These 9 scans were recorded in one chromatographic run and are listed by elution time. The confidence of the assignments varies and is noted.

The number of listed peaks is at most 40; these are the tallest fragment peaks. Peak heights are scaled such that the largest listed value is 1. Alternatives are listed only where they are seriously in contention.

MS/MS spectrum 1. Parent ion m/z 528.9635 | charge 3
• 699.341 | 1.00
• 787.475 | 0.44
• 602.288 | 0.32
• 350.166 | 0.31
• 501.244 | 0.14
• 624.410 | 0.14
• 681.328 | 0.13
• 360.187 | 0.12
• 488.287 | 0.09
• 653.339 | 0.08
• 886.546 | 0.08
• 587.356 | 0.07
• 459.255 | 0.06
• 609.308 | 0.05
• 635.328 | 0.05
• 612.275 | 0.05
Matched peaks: 501.24 y4 | 602.29 y5 | 699.34 y6 | 624.41 b6 | 787.48 b7 | 886.55 b8 | 681.33 y6-H2O | 488.29 int KPVY
Candidate peptides:
1. ISVKPVYVPTS(+27.99)PNR (35%)

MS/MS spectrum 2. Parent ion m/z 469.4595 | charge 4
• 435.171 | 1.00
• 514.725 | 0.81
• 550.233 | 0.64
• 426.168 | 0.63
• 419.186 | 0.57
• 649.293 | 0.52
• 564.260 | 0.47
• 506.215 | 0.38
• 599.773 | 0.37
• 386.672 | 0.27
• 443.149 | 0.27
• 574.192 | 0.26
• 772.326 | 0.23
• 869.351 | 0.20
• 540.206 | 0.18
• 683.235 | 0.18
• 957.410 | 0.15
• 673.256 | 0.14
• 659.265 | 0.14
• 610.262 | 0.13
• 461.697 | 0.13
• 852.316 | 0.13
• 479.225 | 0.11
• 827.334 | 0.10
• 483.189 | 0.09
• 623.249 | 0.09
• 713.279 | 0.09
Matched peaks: 443.15 y3 | 574.19 y4 | 673.26 y5 | 772.33 y6 | 386.67 y6++ | 957.41 y8 | 514.73 y9++ | 564.26 y10++ | 599.77 y11++ | 869.35 y7-NH3 | 435.17 y7-NH3++ | 506.22 y9-NH3++ | 659.27 b7-H2O
Candidate peptides:
1. GTNSDTTAVAANVVMDER and an aluminium ion in place of three protons (+23.958 Da), position not fixed by the fragments (40%)

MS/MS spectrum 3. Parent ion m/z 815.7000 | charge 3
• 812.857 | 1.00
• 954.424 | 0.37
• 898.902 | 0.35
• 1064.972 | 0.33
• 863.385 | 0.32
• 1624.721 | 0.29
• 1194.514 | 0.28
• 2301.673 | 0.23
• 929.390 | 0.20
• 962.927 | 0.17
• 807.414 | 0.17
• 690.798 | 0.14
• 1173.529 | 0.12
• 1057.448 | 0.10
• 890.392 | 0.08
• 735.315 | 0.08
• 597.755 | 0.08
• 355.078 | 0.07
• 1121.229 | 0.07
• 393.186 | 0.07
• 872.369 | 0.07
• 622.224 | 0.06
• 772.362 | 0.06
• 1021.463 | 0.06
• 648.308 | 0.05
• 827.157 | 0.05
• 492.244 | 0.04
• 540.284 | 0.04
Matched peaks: 622.22 y5 | 735.32 y6 | 872.37 y7 | 929.39 y8 | 1057.45 y9 | 1194.51 y10 | 597.76 y10++ | 690.80 y11++ | 1624.72 y13 | 812.86 y13++ | 863.39 y14++ | 898.90 y15++ | 962.93 y16++ | 1064.97 y18++ | 648.31 b6 | 890.39 y15-NH3++ | 954.42 y16-NH3++
Candidate peptides:
1. VSEGFQATPFWHQGHIC(+57.02)DDGR selected as M+1 (99%)
Mods: carbamidomethylation on C17
Share of listed intensity explained: 80%
Stretches of unproven order: V1-E3, G4-F5, P9-F10, C17-R21

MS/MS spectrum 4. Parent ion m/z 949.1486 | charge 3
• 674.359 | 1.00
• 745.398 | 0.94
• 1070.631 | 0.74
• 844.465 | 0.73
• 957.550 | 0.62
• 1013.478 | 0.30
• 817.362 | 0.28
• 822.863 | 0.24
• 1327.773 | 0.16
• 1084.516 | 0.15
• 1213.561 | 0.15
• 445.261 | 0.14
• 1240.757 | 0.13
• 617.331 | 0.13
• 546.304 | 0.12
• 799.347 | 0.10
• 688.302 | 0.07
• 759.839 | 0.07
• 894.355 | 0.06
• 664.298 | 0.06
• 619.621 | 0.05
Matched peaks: 546.30 y6 | 617.33 y7 | 674.36 y8 | 745.40 y9 | 844.47 y10 | 957.55 y11 | 1070.63 y12 | 1240.76 y14 | 1327.77 y15 | 817.36 b8 | 1013.48 b10 | 1084.52 b11 | 1213.56 b12 | 799.35 b8-H2O
Candidate peptides:
1. LTN(+0.98)GATEEPVAEM(+15.99)GTSGIILVAGATGGVGR (80%)

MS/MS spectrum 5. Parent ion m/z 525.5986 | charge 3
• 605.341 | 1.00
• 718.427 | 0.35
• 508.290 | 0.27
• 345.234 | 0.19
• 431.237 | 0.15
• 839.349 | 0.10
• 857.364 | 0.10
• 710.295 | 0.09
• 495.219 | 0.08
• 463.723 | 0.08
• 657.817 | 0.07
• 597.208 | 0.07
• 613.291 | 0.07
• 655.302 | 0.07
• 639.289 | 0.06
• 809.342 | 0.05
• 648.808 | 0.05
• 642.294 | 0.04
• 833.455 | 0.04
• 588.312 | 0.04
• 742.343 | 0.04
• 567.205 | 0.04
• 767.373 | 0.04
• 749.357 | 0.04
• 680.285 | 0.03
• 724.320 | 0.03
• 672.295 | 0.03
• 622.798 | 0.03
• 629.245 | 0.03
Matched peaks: 508.29 y4 | 605.34 y5 | 718.43 y6 | 833.46 y7 | 657.82 y12++ | 655.30 b6 | 742.34 b7 | 857.36 b8 | 588.31 y5-NH3 | 613.29 y11-H2O++ | 648.81 y12-H2O++ | 724.32 b7-H2O | 839.35 b8-H2O
Candidate peptides:
1. LFALGESDLPYAVR with an aluminium ion in place of three protons (+23.958 Da); the site is not settled (40%)

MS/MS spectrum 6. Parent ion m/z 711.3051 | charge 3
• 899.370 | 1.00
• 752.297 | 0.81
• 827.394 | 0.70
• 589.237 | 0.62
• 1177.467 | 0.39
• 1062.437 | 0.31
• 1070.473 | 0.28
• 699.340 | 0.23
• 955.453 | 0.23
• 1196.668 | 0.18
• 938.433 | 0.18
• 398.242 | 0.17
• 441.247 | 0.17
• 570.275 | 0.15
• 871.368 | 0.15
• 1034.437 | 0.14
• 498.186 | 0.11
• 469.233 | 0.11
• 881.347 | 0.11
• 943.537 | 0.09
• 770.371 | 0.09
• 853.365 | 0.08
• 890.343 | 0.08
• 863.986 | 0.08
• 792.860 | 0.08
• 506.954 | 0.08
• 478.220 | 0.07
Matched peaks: 441.25 y3 | 699.34 y5 | 770.37 y6 | 827.39 y7 | 955.45 y8 | 1070.47 y9 | 589.24 b4 | 752.30 b5 | 899.37 b6 | 1062.44 b7 | 1177.47 b8 | 938.43 y8-NH3 | 469.23 y8-H2O++ | 881.35 b6-H2O | 1034.44 a7
Candidate peptides:
1. DRW(+15.99)DYFYDQGAEEFFK (70%)

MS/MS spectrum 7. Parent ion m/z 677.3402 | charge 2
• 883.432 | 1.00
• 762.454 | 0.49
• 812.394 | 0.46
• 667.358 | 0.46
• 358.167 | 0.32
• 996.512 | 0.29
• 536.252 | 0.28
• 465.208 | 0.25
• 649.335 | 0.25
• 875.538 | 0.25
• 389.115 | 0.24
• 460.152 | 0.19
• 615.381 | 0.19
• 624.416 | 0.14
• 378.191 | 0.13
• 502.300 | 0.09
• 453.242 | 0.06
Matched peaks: 465.21 y4 | 536.25 y5 | 649.34 y6 | 812.39 y7 | 883.43 y8 | 996.51 y9 | 358.17 b3 | 453.24 b4-H2O
Candidate peptides:
1. EDLIAYLASGC(+71.04)K (70%)

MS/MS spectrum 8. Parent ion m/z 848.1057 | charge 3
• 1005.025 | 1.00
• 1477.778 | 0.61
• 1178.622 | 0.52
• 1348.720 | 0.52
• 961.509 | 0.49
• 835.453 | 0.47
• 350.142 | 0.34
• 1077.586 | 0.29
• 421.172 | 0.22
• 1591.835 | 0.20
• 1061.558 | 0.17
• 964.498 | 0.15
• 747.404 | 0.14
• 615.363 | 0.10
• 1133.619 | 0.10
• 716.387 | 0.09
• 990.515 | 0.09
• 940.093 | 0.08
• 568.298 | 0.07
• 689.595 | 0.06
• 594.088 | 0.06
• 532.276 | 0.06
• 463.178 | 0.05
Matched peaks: 568.30 y5 | 835.45 y8 | 964.50 y9 | 1077.59 y10 | 1178.62 y11 | 1348.72 y13 | 1477.78 y14 | 961.51 y18++ | 1005.03 y19++ | 1061.56 y20++ | 350.14 b3 | 421.17 b4
Candidate peptides:
1. YDAAISPSFIEGLTLEGPIGH(+57.02)AAR (35%)

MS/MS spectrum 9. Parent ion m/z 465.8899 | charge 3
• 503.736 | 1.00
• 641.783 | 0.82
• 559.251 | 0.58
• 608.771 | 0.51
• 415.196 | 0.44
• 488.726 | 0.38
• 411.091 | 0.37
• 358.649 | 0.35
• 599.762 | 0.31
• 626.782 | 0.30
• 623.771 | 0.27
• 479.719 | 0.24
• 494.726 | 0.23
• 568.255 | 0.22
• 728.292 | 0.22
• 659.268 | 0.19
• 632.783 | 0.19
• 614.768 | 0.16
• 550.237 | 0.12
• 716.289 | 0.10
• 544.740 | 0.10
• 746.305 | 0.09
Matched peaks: 659.27 y5 | 746.31 y6 | 503.74 y8++ | 568.26 y9++ | 641.78 y10++ | 728.29 y6-H2O | 494.73 y8-H2O++ | 559.25 y9-H2O++ | 632.78 y10-H2O++
Candidate peptides:
1. IFEFLSPEFSR with an aluminium ion in place of three protons (+23.958 Da) (unlocalised) (90%)

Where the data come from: The specimen is from Arabidopsis thaliana. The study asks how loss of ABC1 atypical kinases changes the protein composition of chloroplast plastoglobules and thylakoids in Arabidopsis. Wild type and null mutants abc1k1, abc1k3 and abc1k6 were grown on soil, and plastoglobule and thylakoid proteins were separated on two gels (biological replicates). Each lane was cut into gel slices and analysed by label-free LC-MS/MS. Recorded for this sample: strain: Col-0; time: 2.5 weeks growth; medium: soil, 16 hour photoperiod. Proteolysis was carried out with trypsin. For these measurements the instrument was Q Exactive.